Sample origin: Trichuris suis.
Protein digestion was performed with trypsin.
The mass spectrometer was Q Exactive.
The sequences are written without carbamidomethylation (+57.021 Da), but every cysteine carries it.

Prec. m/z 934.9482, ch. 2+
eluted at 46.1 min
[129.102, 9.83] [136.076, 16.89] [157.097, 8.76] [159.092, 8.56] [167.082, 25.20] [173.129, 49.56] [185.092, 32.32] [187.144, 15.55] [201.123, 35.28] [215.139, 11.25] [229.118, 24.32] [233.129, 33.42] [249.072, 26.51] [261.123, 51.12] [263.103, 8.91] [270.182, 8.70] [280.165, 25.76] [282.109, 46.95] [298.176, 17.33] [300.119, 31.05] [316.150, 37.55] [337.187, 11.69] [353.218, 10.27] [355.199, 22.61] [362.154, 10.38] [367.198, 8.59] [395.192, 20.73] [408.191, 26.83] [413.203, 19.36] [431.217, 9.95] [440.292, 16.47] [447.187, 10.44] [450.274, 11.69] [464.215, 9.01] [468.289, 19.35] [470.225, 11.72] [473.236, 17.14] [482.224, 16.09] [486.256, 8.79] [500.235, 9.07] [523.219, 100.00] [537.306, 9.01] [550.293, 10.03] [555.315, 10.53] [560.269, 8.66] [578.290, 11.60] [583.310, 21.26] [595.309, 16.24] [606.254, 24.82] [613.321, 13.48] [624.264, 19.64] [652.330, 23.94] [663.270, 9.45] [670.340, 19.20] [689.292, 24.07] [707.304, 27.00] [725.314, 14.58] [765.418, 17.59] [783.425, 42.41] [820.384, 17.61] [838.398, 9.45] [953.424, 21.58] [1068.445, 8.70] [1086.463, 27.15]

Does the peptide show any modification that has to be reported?
No modifications to list.

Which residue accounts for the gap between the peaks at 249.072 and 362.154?
Difference 113.082, in line with leucine or isoleucine (L/I) (residue mass 113.084).

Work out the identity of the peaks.
249.072 y2 +DD
362.154 y3 +L
1086.463 y9
201.123 b2 +SI
316.150 b3 +D
413.203 b4 +P
500.235 b5 +S
613.321 b6 +I
670.340 b7 +G
783.425 b8 +L
1068.445 y9-H2O
395.192 b4-H2O
482.224 b5-H2O
595.309 b6-H2O
652.330 b7-H2O
765.418 b8-H2O
173.129 a2
280.165 internal PSI-H2O
282.109 internal DPS-H2O
298.176 internal PSI
300.119 internal DPS
355.199 internal PSIG
408.191 internal PYF
523.219 internal PYFD
624.264 internal PYFDT
725.314 internal PYFDTT
136.076 Imm-Y

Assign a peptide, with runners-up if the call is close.
SIDPSIGLPYFDTTLDD (prob. 99%)

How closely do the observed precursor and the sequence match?
With a calculated m/z of 934.9436, the error comes to +4.9 ppm.